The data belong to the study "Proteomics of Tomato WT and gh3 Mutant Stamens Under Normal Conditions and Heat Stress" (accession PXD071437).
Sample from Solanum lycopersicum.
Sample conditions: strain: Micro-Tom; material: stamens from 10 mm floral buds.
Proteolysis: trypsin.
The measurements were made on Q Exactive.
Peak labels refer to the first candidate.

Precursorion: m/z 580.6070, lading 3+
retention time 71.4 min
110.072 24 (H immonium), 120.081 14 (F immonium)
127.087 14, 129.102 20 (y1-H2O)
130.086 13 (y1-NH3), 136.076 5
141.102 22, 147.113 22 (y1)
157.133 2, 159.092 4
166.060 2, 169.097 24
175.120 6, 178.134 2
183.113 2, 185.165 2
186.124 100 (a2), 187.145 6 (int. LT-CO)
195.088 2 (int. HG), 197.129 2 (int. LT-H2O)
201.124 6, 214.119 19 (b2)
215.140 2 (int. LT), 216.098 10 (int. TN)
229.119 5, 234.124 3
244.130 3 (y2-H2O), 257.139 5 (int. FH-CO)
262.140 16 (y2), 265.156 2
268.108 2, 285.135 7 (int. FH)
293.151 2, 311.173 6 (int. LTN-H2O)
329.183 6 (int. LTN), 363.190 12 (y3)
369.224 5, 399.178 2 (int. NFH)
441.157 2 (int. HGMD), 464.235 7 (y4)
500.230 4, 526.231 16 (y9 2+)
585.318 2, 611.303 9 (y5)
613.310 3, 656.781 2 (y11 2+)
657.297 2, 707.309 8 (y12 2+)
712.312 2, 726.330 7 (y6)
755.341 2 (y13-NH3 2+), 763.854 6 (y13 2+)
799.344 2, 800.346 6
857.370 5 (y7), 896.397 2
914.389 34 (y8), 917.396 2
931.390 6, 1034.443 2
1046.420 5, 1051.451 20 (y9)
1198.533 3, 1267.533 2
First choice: NVLTNFHGMDFTTDK (almost certain)
Modified residues: none | Calculated monoisotopic mass: 1738.7985 Da | Cleavages seen: 12 of 14 | Observed mass: 1738.799 Da | Residues whose order the peaks leave open: N1-V2, N5-F6